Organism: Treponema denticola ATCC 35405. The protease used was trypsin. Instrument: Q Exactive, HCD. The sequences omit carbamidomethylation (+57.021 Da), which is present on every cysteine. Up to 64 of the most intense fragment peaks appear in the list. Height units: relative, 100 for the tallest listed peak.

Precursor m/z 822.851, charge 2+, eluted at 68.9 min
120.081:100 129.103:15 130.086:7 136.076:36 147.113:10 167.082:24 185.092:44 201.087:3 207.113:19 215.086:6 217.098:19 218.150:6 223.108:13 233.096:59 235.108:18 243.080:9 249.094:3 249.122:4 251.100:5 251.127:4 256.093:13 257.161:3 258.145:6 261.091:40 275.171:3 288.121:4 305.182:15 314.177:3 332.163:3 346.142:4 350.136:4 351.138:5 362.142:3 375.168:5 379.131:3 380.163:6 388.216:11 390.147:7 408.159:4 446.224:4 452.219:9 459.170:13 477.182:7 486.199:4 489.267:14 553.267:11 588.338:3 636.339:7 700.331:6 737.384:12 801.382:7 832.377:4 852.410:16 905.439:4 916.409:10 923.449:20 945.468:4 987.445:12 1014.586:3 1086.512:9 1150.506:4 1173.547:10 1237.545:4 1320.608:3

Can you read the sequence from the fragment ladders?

Charge 2+ and m/z 822.851 put the neutral mass of the precursor at 1643.687 Da.

y series, C-terminal end first, starting from the mass of water plus a proton (19.018):
y1 147.113: +128.095 = K
y2 218.150: +71.037 = A
y3 305.182: +87.032 = S
y4 452.219: +147.037 = M(+15.99)
y5 553.267: +101.048 = T
y6 700.331: +147.064 = F
y7 801.382: +101.051 = T
y8 916.409: +115.027 = D
y9 987.445: +71.036 = A
y10 1150.506: +163.061 = Y
y11 1237.545: +87.039 = S
Beyond the last y ion, up to the whole peptide (MH+): 407.15 = a stretch that the mass alone does not identify

b ladder, read from the N-terminal end, beginning with a proton (1.007):
b2 261.091: +260.084 = perhaps E + M (order unknown)
b3 408.159: +147.068 = F

What the steps support is <260.084>FSYADTFTM[Oxidation]SAK; they leave the rest open.

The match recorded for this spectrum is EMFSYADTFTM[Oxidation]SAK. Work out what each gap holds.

EM weighs 260.083, for the gap of 260.084.
Calculated mass 1643.685 Da; observed 1643.687 Da.

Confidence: 0.99
Identified fragments:
m/z 120.081: imm(F)
m/z 129.103: y1-H2O
m/z 130.086: y1-NH3
m/z 136.076: imm(Y)
m/z 147.113: y1
m/z 207.113: internal-FS-CO
m/z 217.098: internal-FS-H2O
m/z 218.150: y2
m/z 233.096: a2
m/z 235.108: internal-FS
m/z 243.080: b2-H2O
m/z 249.122: internal-TF
m/z 261.091: b2
m/z 288.121: internal-ADT
m/z 305.182: y3
m/z 350.136: internal-YAD
m/z 380.163: a3
m/z 388.216: y4-CH4SO
m/z 390.147: b3-H2O
m/z 408.159: b3
m/z 452.219: y4
m/z 477.182: b4-H2O
m/z 489.267: y5-CH4SO
m/z 553.267: y5
m/z 636.339: y6-CH4SO
m/z 700.331: y6
m/z 737.384: y7-CH4SO
m/z 801.382: y7
m/z 852.410: y8-CH4SO
m/z 916.409: y8
m/z 923.449: y9-CH4SO
m/z 987.445: y9
m/z 1086.512: y10-CH4SO
m/z 1150.506: y10
m/z 1173.547: y11-CH4SO
m/z 1237.545: y11
m/z 1320.608: y12-CH4SO